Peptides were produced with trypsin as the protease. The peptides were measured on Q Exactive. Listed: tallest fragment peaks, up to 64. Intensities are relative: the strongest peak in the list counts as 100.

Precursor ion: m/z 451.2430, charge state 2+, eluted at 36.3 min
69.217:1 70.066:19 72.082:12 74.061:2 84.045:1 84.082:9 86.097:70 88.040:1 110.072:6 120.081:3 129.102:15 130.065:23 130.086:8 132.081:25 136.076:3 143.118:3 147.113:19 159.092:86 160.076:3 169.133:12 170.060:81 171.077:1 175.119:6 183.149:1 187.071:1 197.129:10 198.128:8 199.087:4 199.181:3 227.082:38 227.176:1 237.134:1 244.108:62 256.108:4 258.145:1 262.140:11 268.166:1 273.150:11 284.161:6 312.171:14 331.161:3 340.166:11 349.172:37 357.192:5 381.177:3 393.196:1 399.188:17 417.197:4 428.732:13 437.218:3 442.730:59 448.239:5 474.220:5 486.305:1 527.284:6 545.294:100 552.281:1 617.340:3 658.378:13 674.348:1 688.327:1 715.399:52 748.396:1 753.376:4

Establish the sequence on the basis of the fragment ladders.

The precursor sits at m/z 451.2430 with charge 2+, so the neutral mass is 900.471 Da.

y series | from C-terminus | start H2O + H+ (19.018):
y1 147.113: +128.095 = K
y2 262.140: +115.027 = D
y3 349.172: +87.032 = S
y4 448.239: +99.067 = V
y5 545.294: +97.055 = P
y6 658.378: +113.084 = L/I
y7 715.399: +57.021 = G
What is left from the last y ion to MH+: 186.08 = W

b series, reading in from the N-terminus, initial value a proton (1.007):
b2 244.108: +243.101 = tentatively D + Q, or E + N, or G + W, order unknown
b3 357.192: +113.084 = L/I

The matching peptide is WGLPVSDK; 900.471 Da is its calculated mass. Telling L from I takes more than these masses.

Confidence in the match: 0.99
Fragment assignments: 147.113 -> y1, 262.140 -> y2, 349.172 -> y3, 448.239 -> y4, 545.294 -> y5, 273.150 -> y5++, 658.378 -> y6, 715.399 -> y7, 244.108 -> b2, 357.192 -> b3, 129.102 -> y1-H2O, 130.086 -> y1-NH3, 331.161 -> y3-H2O, 527.284 -> y5-H2O, 442.730 -> precursor-NH3++, 169.133 -> int. PV-CO, 197.129 -> int. PV, 268.166 -> int. GLP, 284.161 -> int. PVS, 399.188 -> int. PVSD, 70.066 -> Imm-P, 72.082 -> Imm-V, 84.082 -> Imm-K-NH3, 86.097 -> Imm-L/I, 88.040 -> Imm-D, 159.092 -> Imm-W